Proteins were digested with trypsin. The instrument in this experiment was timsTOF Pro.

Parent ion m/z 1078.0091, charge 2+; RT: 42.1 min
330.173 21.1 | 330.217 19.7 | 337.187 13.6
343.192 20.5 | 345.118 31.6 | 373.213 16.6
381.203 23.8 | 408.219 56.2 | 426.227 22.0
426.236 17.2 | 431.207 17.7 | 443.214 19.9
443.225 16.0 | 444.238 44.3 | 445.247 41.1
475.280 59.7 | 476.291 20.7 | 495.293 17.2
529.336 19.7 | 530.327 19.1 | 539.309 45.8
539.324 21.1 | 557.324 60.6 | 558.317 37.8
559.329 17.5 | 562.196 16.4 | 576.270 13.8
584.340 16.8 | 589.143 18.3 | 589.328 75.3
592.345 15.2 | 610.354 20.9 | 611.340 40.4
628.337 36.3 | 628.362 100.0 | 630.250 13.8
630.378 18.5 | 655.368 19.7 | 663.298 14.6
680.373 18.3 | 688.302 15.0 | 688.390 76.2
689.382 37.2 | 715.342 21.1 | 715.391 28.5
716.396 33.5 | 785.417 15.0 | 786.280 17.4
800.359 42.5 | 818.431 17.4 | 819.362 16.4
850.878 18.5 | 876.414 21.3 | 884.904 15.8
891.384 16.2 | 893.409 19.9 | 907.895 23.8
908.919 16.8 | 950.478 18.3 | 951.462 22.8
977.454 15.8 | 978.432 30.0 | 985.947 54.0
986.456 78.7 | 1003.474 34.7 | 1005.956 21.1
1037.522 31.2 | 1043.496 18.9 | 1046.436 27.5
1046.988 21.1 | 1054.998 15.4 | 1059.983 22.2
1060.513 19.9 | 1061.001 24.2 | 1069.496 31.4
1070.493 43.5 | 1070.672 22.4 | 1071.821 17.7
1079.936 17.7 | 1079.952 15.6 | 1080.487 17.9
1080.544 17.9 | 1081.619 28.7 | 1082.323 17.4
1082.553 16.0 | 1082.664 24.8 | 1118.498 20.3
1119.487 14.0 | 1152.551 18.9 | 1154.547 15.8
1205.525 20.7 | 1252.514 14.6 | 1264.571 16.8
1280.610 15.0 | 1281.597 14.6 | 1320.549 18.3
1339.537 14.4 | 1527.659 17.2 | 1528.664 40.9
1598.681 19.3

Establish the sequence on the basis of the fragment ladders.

A neutral mass of 2154.004 Da follows from the precursor at m/z 1078.0091 with charge 2+.

y ions, from the C-terminus, starting at water plus a proton (19.018):
y 475.280: +456.262 = a stretch that the mass alone does not identify
y 589.328: +114.048 = N
y 688.390: +99.062 = V
y 950.478: +262.088 = a gap (could be D + F, or M + M, in either order)
y 1037.522: +87.044 = S
y 1152.551: +115.029 = D
y 1280.610: +128.059 = Q
y 1527.659: +247.049 = a gap (could be C(+57.02) + S, in either order)
y 1598.681: +71.022 = A
The last y ion falls 556.33 short of MH+, which corresponds to a stretch that the mass alone does not identify

b series, read from the N-terminus, beginning at a proton (1.007):
b 343.192: +342.185 = a gap (could be R + W, in either order)
b 444.238: +101.046 = T
b 557.324: +113.086 = L/I
b 628.362: +71.038 = A
b 715.391: +87.029 = S
b 1003.474: +288.083 = a gap (could be C(+57.02) + Q, in either order)
b 1118.498: +115.024 = D
b 1205.525: +87.027 = S
b 1320.549: +115.024 = D

b 715.391 plus y 1280.610 differs from the neutral mass plus two protons by 160.02 = C(+57.02)
b 1320.549 plus y 688.390 differs from the neutral mass plus two protons by 147.08 = F

Partial sequence: [342.185 Da]TLASC[+57.0215]QDSDFVN[456.262 Da]. Mass does not tell L from I, so L stands for either.

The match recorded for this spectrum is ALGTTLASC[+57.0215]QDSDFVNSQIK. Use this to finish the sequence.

ALGT accounts for the 342.185 gap (calc. 342.190).
SQIK accounts for the 456.262 gap (calc. 456.270).
The whole peptide comes to 2154.026 Da, against 2154.004 measured.

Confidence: confident, 99%
Fragment assignments:
ion	m/z
b4	343.192
b5-H2O	426.236
b5	444.238
y4	475.280
b6-H2O	539.309
b6	557.324
y5	589.328
b7-H2O	610.354
b7	628.362
y6	688.390
b8	715.391
y7-NH3	818.431
y8	950.478
y18-NH3 2+	977.454
y18 2+	985.947
b10-NH3	986.456
b10	1003.474
y9	1037.522
p-NH3 2+	1069.496
b11	1118.498
y10	1152.551
b12	1205.525
y11	1280.610
b13	1320.549
y13	1527.659
y14	1598.681